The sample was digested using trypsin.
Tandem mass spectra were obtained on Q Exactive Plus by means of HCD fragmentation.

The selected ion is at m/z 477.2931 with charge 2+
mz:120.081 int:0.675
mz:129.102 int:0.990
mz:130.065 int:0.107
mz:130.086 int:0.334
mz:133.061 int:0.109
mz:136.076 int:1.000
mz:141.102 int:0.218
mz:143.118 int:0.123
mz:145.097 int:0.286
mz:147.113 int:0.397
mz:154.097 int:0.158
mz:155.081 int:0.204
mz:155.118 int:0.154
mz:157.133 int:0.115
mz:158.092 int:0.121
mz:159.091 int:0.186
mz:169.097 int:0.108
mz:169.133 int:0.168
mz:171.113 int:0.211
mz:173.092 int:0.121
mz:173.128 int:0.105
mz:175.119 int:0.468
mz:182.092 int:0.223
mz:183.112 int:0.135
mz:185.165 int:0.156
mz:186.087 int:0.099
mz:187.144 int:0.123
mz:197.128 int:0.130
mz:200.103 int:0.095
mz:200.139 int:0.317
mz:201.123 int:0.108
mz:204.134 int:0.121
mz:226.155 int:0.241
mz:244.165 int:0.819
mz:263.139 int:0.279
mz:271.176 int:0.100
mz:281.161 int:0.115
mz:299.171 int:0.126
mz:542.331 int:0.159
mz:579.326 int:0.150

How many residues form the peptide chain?
10 residues long.

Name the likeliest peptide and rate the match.
QAVLGAGLPK (0.99)

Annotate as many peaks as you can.
y1-H2O = 129.10 | y1-NH3 = 130.09 | y1 = 147.11 | b2-H2O = 182.09 | int GAG = 186.09 | b2 = 200.10 | y2-H2O = 226.16 | y2 = 244.17 | a3 = 271.18 | b3-H2O = 281.16 | b3 = 299.17 | y6 = 542.33 | b7-H2O = 579.33

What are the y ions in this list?
y1, y2 and y6.

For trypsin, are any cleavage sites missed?
None.